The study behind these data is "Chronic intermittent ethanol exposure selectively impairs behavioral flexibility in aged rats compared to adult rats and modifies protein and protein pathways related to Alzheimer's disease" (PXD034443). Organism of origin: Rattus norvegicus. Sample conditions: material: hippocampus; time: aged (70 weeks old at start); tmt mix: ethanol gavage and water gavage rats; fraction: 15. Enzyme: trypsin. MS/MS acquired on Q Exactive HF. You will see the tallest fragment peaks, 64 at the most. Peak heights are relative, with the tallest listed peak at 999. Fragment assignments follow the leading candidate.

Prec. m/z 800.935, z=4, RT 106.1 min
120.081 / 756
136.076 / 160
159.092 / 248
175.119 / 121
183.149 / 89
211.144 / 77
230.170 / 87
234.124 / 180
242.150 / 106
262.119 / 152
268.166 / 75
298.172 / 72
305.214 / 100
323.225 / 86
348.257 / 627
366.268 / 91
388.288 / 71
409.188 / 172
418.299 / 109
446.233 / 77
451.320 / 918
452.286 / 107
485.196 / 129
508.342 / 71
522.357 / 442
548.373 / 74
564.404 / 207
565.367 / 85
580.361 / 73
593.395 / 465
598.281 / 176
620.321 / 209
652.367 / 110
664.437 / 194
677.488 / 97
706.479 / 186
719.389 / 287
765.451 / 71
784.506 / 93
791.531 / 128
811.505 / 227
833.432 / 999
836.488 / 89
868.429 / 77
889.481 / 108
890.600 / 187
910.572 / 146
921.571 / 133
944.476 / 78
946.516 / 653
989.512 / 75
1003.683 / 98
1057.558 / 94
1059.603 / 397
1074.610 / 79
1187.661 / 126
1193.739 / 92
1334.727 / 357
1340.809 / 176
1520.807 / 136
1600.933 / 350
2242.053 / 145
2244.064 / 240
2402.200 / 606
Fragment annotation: {"y1 +K[+304.2071]": 451.320, "y2 +A": 522.357, "y3 +A": 593.395, "y4 +L": 706.479, "y6 +SQ": 921.571, "b3 +[+304.2071]-EDA": 620.321, "b4 +V": 719.389, "b5 +N": 833.432, "b6 +I": 946.516, "b7 +L": 1059.603, "b8 +Q": 1187.661, "b9 +F": 1334.727, "b10 +W": 1520.807, "y6-H2O++": 452.286, "NF-CO internal": 234.124, "LQ internal": 242.150, "NF internal": 262.119, "Imm-F": 120.081, "Imm-W": 159.092, "whole tag": 305.214}
Leading candidate: [+304.2071]-EDAVNILQFWLAADNFQSQLAAK[+304.2071]
Confidence: 0.99
Lower-ranked matches: none close
Mods: a TMTpro tag on the N-terminus and a TMTpro tag on K23 | Elemental formula: C134[13C]14H228N32[15N]4O42 | Theoretical neutral mass: 3199.7163 Da | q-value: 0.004